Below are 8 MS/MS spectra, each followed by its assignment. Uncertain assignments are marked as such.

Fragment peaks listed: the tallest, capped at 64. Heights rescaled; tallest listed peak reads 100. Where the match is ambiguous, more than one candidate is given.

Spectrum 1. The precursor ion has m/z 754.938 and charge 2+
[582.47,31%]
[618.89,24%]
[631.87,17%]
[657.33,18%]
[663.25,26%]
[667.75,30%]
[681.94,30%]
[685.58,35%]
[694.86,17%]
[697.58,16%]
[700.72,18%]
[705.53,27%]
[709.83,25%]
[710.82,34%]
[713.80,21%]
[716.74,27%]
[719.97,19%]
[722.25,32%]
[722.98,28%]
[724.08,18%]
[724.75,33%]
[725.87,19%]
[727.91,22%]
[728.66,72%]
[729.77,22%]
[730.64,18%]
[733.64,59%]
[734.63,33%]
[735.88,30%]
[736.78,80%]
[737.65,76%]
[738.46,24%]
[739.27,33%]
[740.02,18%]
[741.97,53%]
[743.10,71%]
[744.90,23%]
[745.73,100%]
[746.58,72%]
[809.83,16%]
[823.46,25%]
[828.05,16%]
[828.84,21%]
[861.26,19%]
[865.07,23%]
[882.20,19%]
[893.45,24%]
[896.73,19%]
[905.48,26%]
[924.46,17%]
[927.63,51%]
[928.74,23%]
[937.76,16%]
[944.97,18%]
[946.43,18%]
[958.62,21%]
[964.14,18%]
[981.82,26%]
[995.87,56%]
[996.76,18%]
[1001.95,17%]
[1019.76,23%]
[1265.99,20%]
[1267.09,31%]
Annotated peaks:
m/z 582.47: y_5
m/z 924.46: y_8
m/z 927.63: b_9
m/z 745.73: precursor-H2O(2+)
m/z 928.74: b_9 13C
Suggested sequence: LATELGDKVPQIPK 95%
Theoretical neutral mass: 1507.8610 Da; Matched intensity: 11%; Stretches of unproven order: L1-G6, D7-V9, P10-K14

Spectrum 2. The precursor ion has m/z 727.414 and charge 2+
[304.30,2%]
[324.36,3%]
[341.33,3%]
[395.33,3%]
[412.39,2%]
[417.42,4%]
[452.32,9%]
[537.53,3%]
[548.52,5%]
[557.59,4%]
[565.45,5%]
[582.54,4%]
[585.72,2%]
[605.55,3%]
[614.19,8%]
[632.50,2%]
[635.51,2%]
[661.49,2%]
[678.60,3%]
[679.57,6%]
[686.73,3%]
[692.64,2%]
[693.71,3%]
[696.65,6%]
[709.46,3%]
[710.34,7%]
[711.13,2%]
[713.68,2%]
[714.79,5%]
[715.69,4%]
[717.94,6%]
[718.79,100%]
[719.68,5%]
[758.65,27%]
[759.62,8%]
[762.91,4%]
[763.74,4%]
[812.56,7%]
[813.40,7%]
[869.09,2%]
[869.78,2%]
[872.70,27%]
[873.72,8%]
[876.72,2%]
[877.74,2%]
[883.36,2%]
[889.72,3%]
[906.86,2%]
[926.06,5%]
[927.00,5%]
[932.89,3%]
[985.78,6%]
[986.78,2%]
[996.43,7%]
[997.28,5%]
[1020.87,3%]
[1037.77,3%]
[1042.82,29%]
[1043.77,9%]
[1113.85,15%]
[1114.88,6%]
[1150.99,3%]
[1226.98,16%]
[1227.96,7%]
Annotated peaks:
m/z 304.30: y_2
m/z 417.42: y_3
m/z 548.52: y_4
m/z 661.49: y_5
m/z 758.65: y_6
m/z 872.70: y_7
m/z 985.78: y_8
m/z 1042.82: y_9
m/z 1113.85: y_10
m/z 1226.98: y_11
m/z 614.19: y_11(2+)
m/z 412.39: b_4
m/z 582.54: b_6
m/z 696.65: b_7
m/z 906.86: b_9
m/z 1037.77: b_10
m/z 1150.99: b_11
m/z 324.36: b_3-NH3
m/z 452.32: b_5-NH3
m/z 565.45: b_6-NH3
m/z 678.60: b_7-H2O
m/z 679.57: b_7-NH3
m/z 889.72: b_9-NH3
m/z 1020.87: b_10-NH3
m/z 718.79: precursor-H2O(2+)
m/z 759.62: y_6 13C
m/z 873.72: y_7 13C
m/z 986.78: y_8 13C
m/z 1043.77: y_9 13C
m/z 1114.88: y_10 13C
m/z 1227.96: y_11 13C
Suggested sequence: QVLAGLNPLMIER 99%
Theoretical neutral mass: 1452.8123 Da; Matched intensity: 73%; Stretches of unproven order: Q1-V2, E12-R13

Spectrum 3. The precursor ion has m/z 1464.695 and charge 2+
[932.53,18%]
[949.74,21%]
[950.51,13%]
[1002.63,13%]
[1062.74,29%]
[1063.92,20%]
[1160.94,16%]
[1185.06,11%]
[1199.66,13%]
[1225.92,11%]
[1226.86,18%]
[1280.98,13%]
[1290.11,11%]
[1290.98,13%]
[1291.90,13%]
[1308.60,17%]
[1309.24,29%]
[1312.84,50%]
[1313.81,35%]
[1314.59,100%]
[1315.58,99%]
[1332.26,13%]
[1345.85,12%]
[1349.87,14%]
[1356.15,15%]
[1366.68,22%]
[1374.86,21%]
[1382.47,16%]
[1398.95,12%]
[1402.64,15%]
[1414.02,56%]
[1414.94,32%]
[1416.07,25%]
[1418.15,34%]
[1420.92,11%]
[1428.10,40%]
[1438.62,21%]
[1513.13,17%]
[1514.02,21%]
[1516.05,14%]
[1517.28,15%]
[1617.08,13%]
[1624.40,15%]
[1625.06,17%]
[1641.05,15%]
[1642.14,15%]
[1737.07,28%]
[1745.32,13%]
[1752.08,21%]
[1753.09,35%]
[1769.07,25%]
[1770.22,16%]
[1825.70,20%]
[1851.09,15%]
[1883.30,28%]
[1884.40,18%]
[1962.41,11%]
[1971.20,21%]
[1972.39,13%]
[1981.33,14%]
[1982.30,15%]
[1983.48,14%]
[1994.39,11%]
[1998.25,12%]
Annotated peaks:
m/z 949.74: y_8
m/z 1062.74: y_9
m/z 1225.92: y_10
m/z 1312.84: y_11
m/z 1414.02: y_12
m/z 1641.05: y_14
m/z 1769.07: y_15
m/z 1981.33: y_17
m/z 1516.05: b_14
m/z 1617.08: b_15
m/z 1398.95: b_13-H2O
m/z 1063.92: y_9 13C
m/z 1313.81: y_11 13C
m/z 1414.94: y_12 13C
m/z 1642.14: y_14 13C
m/z 1770.22: y_15 13C
m/z 1982.30: y_17 13C
Suggested sequence: VVGDSQNTM[Oxidation]VLQQVTSYLQDDVESEK 90%
Theoretical neutral mass: 2927.3706 Da; Matched intensity: 28%; Stretches of unproven order: V1-M9, V10-L11, Q13-V14, Q19-K26

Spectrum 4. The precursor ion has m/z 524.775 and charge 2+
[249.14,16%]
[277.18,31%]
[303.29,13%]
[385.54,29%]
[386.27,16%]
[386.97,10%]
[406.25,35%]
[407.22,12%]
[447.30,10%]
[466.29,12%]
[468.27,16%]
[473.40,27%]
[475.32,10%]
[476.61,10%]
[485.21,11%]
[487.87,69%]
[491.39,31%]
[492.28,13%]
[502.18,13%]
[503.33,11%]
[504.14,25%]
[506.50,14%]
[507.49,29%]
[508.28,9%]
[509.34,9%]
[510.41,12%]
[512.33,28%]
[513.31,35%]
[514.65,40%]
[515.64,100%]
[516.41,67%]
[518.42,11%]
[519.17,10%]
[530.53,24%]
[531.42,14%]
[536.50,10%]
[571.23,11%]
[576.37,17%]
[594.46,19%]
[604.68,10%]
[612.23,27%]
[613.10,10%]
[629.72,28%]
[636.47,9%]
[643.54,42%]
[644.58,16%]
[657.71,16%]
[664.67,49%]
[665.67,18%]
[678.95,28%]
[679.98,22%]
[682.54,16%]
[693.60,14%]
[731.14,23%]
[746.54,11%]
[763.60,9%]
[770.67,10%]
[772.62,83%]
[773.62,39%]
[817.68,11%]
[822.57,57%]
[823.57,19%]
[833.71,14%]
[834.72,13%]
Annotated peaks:
m/z 303.29: y_3
m/z 473.40: y_5
m/z 530.53: y_6
m/z 643.54: y_7
m/z 772.62: y_8
m/z 386.97: y_8(2+)
m/z 277.18: b_2
m/z 406.25: b_3
m/z 576.37: b_5
m/z 746.54: b_7
m/z 249.14: a_2
m/z 491.39: a_4
m/z 515.64: precursor-H2O(2+)
m/z 407.22: b_3 13C
m/z 644.58: y_7 13C
m/z 773.62: y_8 13C
Suggested sequence: FEEIGGLAGR 99%
Theoretical neutral mass: 1047.5349 Da; Matched intensity: 35%; Stretches of unproven order: F1-E2, G6-L7, A8-R10

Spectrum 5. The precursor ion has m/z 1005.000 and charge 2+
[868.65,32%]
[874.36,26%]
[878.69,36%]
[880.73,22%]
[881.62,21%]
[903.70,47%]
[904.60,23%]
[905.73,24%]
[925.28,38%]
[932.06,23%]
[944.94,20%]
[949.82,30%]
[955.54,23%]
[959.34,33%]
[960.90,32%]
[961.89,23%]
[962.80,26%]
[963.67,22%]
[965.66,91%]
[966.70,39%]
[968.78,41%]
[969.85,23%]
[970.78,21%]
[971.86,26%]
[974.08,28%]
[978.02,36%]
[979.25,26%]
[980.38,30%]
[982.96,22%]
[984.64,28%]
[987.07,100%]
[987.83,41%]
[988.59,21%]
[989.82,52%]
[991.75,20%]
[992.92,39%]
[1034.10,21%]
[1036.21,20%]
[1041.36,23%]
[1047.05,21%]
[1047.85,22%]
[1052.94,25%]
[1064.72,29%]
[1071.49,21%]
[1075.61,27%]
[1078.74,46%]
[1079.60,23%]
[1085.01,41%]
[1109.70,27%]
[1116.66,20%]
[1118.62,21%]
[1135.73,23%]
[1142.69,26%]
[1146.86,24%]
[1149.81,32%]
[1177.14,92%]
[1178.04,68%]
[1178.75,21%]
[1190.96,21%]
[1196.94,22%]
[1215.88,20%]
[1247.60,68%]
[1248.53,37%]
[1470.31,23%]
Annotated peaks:
m/z 949.82: y_9
m/z 1078.74: y_10
m/z 1149.81: y_11
m/z 1079.60: y_10 13C
Suggested sequence: LESALSQMAEEAGDAVLFK 60%; LDLSSMPSVSSDTMNLLAK 5%; another sequence or form 35%
The fragments do not clearly separate these candidates.

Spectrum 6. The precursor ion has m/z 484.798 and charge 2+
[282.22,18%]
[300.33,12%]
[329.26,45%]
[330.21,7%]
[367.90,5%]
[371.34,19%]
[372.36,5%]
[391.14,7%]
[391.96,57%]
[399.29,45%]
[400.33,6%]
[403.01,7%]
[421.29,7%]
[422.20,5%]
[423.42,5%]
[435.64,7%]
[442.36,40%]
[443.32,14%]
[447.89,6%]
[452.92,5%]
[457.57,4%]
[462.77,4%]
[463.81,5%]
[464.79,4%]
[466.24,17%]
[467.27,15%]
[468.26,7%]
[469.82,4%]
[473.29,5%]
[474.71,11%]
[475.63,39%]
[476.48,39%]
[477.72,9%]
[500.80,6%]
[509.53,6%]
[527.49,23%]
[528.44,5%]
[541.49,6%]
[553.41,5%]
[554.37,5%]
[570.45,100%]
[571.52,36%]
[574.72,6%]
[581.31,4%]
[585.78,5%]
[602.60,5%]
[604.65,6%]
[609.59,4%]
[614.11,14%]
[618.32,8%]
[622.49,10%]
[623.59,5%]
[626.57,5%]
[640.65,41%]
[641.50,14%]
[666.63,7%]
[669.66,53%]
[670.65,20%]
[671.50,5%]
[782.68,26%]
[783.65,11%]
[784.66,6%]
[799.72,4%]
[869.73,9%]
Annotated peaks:
m/z 329.26: y_3
m/z 442.36: y_4
m/z 570.45: y_5
m/z 669.66: y_6
m/z 782.68: y_7
m/z 391.96: y_7(2+)
m/z 869.73: y_8
m/z 300.33: b_3
m/z 399.29: b_4
m/z 527.49: b_5
m/z 640.65: b_6
m/z 553.41: y_5-NH3
m/z 282.22: b_3-H2O
m/z 509.53: b_5-H2O
m/z 622.49: b_6-H2O
m/z 371.34: a_4
m/z 475.63: precursor-H2O(2+)
m/z 400.33: b_4 13C
m/z 443.32: y_4 13C
m/z 528.44: b_5 13C
m/z 571.52: y_5 13C
m/z 641.50: b_6 13C
m/z 670.65: y_6 13C
m/z 783.65: y_7 13C
Suggested sequence: VSLVQIPGR 99%
Theoretical neutral mass: 967.5815 Da; Matched intensity: 69%; Stretches of unproven order: P7-R9

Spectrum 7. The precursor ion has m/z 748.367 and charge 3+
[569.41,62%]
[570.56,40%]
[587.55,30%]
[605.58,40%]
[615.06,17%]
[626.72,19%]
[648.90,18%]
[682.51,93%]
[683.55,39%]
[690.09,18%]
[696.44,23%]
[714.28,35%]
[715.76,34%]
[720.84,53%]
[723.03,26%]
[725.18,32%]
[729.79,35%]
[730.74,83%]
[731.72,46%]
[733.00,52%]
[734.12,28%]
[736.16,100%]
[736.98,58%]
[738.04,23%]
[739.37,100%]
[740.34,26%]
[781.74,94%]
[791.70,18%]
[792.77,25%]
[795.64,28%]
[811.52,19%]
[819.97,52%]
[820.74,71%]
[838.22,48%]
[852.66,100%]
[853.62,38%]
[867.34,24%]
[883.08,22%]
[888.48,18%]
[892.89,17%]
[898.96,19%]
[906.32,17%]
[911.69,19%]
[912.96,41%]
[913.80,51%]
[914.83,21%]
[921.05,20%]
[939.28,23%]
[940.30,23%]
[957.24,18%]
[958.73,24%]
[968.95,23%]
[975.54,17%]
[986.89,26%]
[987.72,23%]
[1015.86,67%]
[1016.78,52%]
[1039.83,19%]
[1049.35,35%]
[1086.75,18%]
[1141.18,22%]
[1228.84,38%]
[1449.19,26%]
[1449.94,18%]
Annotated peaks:
m/z 569.41: y_5
m/z 682.51: y_6
m/z 795.64: y_7
m/z 852.66: y_8
m/z 1015.86: y_9
m/z 1086.75: y_10
m/z 791.70: y_15(2+)
m/z 819.97: y_16(2+)
m/z 912.96: y_18(2+)
m/z 986.89: y_19(2+)
m/z 605.58: b_6
m/z 1228.84: b_13
m/z 615.06: b_13(2+)
m/z 696.44: b_14(2+)
m/z 725.18: b_15(2+)
m/z 781.74: b_16(2+)
m/z 838.22: b_17(2+)
m/z 939.28: b_19(2+)
m/z 1049.35: b_21(2+)
m/z 587.55: b_6-H2O
m/z 958.73: b_20-H2O(2+)
m/z 683.55: y_6 13C
m/z 853.62: y_8 13C
m/z 1016.78: y_9 13C
Suggested sequence: GTLFSVGSGSTYAYGILDSGYK 90%
Theoretical neutral mass: 2242.0794 Da; Matched intensity: 44%; Stretches of unproven order: G1-L3, S5-V6, S8-Y12, D18-S19, G20-Y21

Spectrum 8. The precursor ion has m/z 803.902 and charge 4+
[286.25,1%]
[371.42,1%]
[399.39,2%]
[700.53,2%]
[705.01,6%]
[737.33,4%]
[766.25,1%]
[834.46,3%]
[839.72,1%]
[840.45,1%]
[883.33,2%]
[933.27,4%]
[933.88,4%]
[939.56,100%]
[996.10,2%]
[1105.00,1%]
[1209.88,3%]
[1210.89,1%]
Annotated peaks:
m/z 286.25: b_3
m/z 399.39: b_4
m/z 834.46: y_7-H2O
Suggested sequence: DLGIPAFGFSPM[Oxidation]ANTPILLHDHNEFLSSR 60%; another sequence or form 40%

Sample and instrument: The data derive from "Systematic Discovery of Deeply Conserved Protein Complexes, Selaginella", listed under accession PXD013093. Taxon: Selaginella moellendorffii. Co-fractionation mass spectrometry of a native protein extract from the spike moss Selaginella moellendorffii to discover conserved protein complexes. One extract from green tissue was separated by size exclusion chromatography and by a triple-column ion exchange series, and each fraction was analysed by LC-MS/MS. Protease for the digest: trypsin. Mass spectrometer: Orbitrap Fusion Lumos. Fragments were measured at unit resolution, so match them within 0.5 m/z.